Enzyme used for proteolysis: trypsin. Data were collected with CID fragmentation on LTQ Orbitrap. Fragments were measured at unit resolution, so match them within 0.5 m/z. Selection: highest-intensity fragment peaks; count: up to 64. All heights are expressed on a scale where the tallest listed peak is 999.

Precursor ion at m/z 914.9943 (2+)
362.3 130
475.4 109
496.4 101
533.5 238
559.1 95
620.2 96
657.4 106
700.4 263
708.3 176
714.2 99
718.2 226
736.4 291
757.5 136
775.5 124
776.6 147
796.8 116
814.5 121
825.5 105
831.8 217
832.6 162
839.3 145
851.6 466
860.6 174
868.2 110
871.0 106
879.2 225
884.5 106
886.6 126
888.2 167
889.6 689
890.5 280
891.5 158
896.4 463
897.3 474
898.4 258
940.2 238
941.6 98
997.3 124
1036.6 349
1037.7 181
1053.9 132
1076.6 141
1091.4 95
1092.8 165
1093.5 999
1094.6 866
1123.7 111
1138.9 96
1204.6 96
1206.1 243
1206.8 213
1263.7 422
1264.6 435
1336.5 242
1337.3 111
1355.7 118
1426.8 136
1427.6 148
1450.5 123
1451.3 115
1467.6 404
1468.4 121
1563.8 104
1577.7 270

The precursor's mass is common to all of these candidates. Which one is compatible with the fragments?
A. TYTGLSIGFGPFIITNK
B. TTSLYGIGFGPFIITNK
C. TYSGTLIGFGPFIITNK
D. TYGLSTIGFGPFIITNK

Option B: TTSLYGIGFGPFIITNK. Matched b and y fragment ions: 12 for A, 14 for B, 12 for C and 12 for D.

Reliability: 99%
Fragment assignments:
mz,ion
1093.5,y10
889.6,y8
1263.7,y12
1467.6,b14
1036.6,y9
736.4,b7
890.5,y8 iso1
1206.8,y11
1037.7,y9 iso1
1427.6,y13 iso1
1076.6,b11-H2O or y10-NH3
1426.8,y13
362.3,y3
775.5,b8-H2O
1468.4,b14 iso1
475.4,y4
714.2,y13^2+